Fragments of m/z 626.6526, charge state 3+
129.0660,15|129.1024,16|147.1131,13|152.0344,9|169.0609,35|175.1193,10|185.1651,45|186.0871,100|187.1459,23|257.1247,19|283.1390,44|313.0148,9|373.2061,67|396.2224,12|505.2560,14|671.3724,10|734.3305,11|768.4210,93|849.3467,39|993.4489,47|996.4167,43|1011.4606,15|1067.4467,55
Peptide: LVVEHC(cam)DASVPGQIPEK
Conf.: 0.90
Elemental formula: C81H132N22O27S | Monoisotopic mass: 1876.9353 Da | Error: +0.4 ppm | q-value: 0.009
Marked peaks: y1 (147.1131); y3 (373.2061); y6 (671.3724); y7 (768.4210); b9 (1011.4606); y1-H2O (129.1024); b9-H2O (993.4489); a2 (185.1651); int(PGQ) (283.1390); int(PGQI) (396.2224)

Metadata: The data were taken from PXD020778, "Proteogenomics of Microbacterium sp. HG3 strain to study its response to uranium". Species of origin: Microbacterium sp. Conditions of this sample: strain: HG3. Peptides were produced with trypsin as the protease. Acquisition instrument: Q Exactive HF.